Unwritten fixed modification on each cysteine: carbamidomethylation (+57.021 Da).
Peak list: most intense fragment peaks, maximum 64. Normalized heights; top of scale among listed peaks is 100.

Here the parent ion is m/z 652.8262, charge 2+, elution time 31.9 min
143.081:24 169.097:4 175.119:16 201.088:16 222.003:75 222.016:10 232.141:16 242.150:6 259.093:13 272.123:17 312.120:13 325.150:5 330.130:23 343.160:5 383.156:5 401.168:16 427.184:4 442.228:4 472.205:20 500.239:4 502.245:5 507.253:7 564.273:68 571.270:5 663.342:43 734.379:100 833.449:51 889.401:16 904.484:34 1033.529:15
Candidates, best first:
1) AAEEAVAVGGSSTR (prob. 0.99)
Chemical formula: C52H89N17O22
Mass error: +0.8 ppm
Backbone bonds with an ion: 9 of 13
Neutral mass: 1303.638 Da
Ions assigned: 734.38 = y8, 564.27 = y6, 833.45 = y9, 663.34 = y7, 904.48 = y10, 143.08 = b2, 330.13 = int(AEE), 472.21 = b5, 272.12 = b3, 401.17 = b4, 175.12 = y1, 201.09 = int(AE), 1033.53 = y11, 312.12 = int(AEE-H2O), 259.09 = int(EE), 507.25 = y5, 242.15 = int(AVA), 571.27 = b6, 383.16 = b4-H2O

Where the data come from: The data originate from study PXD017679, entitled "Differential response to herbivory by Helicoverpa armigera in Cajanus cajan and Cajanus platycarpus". Source organism: Cajanus cajan. Sample details: material: leaf. Proteolytic enzyme: trypsin. Instrument: Q Exactive HF.